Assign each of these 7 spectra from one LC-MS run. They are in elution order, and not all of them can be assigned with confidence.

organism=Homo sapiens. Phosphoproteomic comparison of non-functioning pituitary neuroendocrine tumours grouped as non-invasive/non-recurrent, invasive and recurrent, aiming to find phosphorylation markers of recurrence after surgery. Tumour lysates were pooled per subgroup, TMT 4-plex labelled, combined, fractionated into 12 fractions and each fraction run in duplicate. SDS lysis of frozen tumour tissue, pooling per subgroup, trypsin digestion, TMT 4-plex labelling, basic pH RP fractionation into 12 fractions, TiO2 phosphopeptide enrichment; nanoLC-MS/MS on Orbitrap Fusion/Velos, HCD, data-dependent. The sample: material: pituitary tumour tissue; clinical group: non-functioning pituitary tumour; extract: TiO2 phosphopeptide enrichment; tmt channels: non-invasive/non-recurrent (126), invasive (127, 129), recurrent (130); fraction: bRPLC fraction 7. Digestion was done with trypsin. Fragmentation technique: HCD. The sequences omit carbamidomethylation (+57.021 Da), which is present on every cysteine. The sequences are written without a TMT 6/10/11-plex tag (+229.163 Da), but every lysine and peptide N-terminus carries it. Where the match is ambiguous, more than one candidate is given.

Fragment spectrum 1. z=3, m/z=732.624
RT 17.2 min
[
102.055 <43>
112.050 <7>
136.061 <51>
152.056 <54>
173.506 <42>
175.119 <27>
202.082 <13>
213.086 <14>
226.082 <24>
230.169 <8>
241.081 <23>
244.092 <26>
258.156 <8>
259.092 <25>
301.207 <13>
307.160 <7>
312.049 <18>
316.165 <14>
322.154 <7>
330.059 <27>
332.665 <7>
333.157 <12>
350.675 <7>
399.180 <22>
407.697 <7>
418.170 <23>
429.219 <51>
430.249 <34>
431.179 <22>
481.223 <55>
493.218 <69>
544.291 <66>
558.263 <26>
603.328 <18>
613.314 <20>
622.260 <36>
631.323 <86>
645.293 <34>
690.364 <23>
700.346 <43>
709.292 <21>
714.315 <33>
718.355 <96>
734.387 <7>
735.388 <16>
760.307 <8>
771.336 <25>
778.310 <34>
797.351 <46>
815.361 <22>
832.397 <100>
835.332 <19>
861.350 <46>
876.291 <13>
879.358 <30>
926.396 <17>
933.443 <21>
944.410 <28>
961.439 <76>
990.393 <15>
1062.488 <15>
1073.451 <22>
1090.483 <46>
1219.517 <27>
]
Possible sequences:
#1 AENSSNEEETS[+79.9663]SEGNM[+15.9949]R, probability 90%
#2 AENSSNEEETSS[+79.9663]EGNM[+15.9949]R, probability 5%
Labelled peaks for the leading candidate:
175.12 y1+
322.15 y2+
493.22 y4+
622.26 y5+
709.29 y6+
876.29 y7+
301.21 b1+
430.25 b2+
544.29 b3+
631.32 b4+
718.36 b5+
832.40 b6+
961.44 b7+
1090.48 b8+
1219.52 b9+
258.16 y2-CH4SO+
429.22 y4-CH4SO+
558.26 y5-CH4SO+
645.29 y6-CH4SO+
778.31 y7-H3PO4+
879.36 y8-H3PO4+
613.31 b4-H2O+
700.35 b5-H2O+
944.41 b7-NH3+
1073.45 b8-NH3+
603.33 a4+
690.36 a5+
933.44 a7+
1062.49 a8+
202.08 internal NS
226.08 internal EN-H2O
241.08 internal EE-H2O
244.09 internal EN
259.09 internal EE
102.06 immonium E
230.17 intact tag

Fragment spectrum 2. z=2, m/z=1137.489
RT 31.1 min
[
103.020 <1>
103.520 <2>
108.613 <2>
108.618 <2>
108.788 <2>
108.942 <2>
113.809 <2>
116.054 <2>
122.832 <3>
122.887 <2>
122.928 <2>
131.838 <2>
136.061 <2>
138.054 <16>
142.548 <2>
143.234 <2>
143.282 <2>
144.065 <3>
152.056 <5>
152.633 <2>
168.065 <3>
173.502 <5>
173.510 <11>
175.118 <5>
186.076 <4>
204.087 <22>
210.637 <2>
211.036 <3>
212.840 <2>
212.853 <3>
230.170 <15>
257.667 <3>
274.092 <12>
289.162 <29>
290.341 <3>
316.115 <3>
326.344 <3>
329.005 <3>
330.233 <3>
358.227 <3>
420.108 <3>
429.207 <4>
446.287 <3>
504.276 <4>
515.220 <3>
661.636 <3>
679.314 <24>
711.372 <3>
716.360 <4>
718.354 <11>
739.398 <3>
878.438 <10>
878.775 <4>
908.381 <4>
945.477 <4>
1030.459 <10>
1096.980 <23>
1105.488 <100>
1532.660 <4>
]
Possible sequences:
#1 GAGSSEINCNM[+15.9949]NDFQDNR, probability 90%
Labelled peaks:
175.12 y1+
289.16 y2+
679.31 y5+
908.38 y7+
358.23 b2+
718.35 b6+
945.48 b8+
515.22 y4-NH3+
330.23 a2+
1105.49 parent-CH4SO++
230.17 intact tag

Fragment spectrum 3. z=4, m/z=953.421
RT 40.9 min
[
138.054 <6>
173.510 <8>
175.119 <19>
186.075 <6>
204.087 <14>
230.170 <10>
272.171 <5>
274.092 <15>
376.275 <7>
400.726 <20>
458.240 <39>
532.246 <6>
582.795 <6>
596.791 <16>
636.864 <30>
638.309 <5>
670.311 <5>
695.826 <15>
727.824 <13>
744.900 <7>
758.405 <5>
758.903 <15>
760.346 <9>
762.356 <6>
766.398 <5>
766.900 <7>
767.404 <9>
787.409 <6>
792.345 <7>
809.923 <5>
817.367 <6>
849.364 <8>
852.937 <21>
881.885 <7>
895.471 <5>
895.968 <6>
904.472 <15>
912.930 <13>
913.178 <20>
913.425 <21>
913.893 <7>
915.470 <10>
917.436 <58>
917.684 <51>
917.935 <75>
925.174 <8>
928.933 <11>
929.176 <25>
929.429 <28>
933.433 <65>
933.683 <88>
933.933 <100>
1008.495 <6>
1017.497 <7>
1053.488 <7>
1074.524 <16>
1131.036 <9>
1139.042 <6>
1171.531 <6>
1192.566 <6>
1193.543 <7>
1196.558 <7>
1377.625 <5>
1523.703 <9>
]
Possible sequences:
#1 LRGEDDYNM[+15.9949]DENEAES[+79.9663]ETDKQAALAGNDR, probability 80%
#2 LRGEDDYNM[+15.9949]DENEAES[+79.9663]ETDQKAALAGNDR, probability 5%
#3 something else, probability 15%
Labelled peaks for the leading candidate:
175.12 y1+
532.25 y5+
787.41 y8+
636.86 y10++
744.90 y12++
400.73 b5++
915.47 b6+
458.24 b6++
596.79 b8++
670.31 b9++
727.82 b10++
792.35 b11++
849.36 b12++
913.89 b13++
1008.50 y17-H3PO4++
928.93 parent-H3PO4++++
230.17 intact tag
929.18 parent-H3PO4++++ isotope
929.43 parent-H3PO4++++ 2nd isotope

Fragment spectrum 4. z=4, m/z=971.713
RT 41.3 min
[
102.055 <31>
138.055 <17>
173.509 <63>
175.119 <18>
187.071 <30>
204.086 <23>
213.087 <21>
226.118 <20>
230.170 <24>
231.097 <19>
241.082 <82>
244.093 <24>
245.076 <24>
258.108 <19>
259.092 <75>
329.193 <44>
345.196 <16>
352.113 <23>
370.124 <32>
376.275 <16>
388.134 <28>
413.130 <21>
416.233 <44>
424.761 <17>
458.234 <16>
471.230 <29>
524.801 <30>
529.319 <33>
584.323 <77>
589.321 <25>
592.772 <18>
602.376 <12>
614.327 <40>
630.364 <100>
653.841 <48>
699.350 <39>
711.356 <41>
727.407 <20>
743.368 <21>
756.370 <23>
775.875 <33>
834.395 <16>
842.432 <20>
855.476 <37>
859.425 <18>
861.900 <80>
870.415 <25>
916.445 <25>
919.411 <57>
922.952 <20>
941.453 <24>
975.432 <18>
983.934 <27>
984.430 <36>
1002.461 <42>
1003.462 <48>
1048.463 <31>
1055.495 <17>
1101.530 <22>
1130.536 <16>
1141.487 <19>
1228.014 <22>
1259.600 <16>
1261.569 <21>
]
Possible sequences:
#1 ELEEEGPQEQPEEEVTPGHEEEEPVAPSTVAPR, probability 60%
#2 something else, probability 40%
Labelled peaks:
175.12 y1+
630.36 y6+
727.41 y7+
1130.54 y21++
859.43 b5+
916.45 b6+
102.06 immonium E
230.17 intact tag

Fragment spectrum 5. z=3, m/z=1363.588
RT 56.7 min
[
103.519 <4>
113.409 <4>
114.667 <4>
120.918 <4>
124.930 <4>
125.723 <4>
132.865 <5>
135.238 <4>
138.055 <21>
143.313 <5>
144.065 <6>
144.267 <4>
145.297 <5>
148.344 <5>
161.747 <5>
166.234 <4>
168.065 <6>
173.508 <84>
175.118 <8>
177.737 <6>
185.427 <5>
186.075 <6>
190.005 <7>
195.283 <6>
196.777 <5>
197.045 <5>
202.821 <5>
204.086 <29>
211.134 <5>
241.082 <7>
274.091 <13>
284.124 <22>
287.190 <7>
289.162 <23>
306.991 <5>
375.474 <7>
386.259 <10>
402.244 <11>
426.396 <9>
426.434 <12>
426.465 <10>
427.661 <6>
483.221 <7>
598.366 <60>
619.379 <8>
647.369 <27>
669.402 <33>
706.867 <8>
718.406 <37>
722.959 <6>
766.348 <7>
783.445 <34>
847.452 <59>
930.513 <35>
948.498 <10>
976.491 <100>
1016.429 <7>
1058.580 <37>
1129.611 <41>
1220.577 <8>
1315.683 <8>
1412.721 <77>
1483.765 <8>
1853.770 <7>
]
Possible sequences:
#1 GVNFAEEPM[+15.9949]QS[+79.9663]DSEDGEEEEAAPADAGAFNAPVINR, probability 55%
#2 GVNFAEEPM[+15.9949]QSDS[+79.9663]EDGEEEEAAPADAGAFNAPVINR, probability 45%
Labelled peaks for the leading candidate:
175.12 y1+
289.16 y2+
402.24 y3+
598.37 y5+
669.40 y6+
783.45 y7+
930.51 y8+
1058.58 y10+
1129.61 y11+
1315.68 y13+
1412.72 y14+
706.87 y14++
1483.77 y15+
287.19 b1+
386.26 b2+
647.37 b4+
718.41 b5+
847.45 b6+
976.49 b7+
1220.58 b9+
619.38 a4+
948.50 a7+
284.12 internal PAD
483.22 internal PADAGA

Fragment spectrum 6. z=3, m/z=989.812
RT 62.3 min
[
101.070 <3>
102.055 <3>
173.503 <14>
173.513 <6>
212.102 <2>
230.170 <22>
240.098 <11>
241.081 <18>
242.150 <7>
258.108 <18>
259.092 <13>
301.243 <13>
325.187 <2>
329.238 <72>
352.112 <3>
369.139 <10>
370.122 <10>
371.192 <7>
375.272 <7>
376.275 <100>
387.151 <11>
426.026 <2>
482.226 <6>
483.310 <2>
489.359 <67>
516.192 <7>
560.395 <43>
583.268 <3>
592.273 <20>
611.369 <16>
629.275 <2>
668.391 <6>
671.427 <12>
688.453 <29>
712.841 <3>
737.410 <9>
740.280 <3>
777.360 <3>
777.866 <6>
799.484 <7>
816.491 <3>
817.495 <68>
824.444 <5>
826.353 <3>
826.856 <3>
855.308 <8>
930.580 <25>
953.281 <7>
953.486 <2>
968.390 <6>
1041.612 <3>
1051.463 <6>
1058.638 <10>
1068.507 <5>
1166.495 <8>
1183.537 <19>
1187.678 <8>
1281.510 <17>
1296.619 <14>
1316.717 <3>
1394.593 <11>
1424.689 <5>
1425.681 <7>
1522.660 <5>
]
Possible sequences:
#1 VPGQGS[+79.9663]SEDDLQEEEQIEQAIK, probability 70%
#2 VPGQGSS[+79.9663]EDDLQEEEQIEQAIK, probability 25%
Labelled peaks for the leading candidate:
376.28 y1+
489.36 y2+
560.40 y3+
688.45 y4+
817.50 y5+
930.58 y6+
1058.64 y7+
1187.68 y8+
1316.72 y9+
329.24 b1+
483.31 b3+
611.37 b4+
668.39 b5+
1051.46 b8+
1166.50 b9+
1281.51 b10+
1394.59 b11+
1522.66 b12+
671.43 y4-NH3+
799.48 y5-H2O+
1041.61 y7-NH3+
737.41 b6-H3PO4+
824.44 b7-H3PO4+
953.49 b8-H3PO4+
1068.51 b9-H3PO4+
1183.54 b10-H3PO4+
1296.62 b11-H3PO4+
1424.69 b12-H3PO4+
301.24 a1+
240.10 internal QE-H2O
241.08 internal EE-H2O
242.15 internal LQ
258.11 internal QE
259.09 internal EE
369.14 internal QEE-H2O
371.19 internal LQE
387.15 internal QEE
516.19 internal QEEE
101.07 immonium Q
102.06 immonium E
230.17 intact tag
1425.68 b12-H3PO4+ isotope

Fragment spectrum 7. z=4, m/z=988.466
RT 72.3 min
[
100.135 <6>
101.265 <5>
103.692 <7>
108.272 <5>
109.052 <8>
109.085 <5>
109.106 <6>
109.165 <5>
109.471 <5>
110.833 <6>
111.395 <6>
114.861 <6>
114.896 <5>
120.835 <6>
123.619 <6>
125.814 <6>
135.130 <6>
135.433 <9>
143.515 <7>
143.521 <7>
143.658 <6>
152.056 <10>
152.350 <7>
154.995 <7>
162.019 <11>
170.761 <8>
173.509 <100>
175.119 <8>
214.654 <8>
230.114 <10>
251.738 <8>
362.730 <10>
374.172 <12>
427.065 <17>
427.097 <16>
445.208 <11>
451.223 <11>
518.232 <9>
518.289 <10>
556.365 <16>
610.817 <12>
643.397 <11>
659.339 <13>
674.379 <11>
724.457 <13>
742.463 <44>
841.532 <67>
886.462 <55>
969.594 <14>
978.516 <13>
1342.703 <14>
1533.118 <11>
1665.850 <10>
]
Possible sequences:
#1 QVVSVVQDEEVGLPFEASPES[+79.9663]PPPAS[+79.9663]PDGVTEIR, probability 50%
#2 QVVSVVQDEEVGLPFEAS[+79.9663]PESPPPAS[+79.9663]PDGVTEIR, probability 40%
Labelled peaks for the leading candidate:
175.12 y1+
518.29 y4+
674.38 y6+
886.46 y8+
556.37 b3+
643.40 b4+
742.46 b5+
841.53 b6+
969.59 b7+
1342.70 b10+
518.23 y9-H2O++
610.82 y12-H3PO4++
659.34 y13-H3PO4++
724.46 b5-H2O+
374.17 internal PFE
445.21 internal PFEA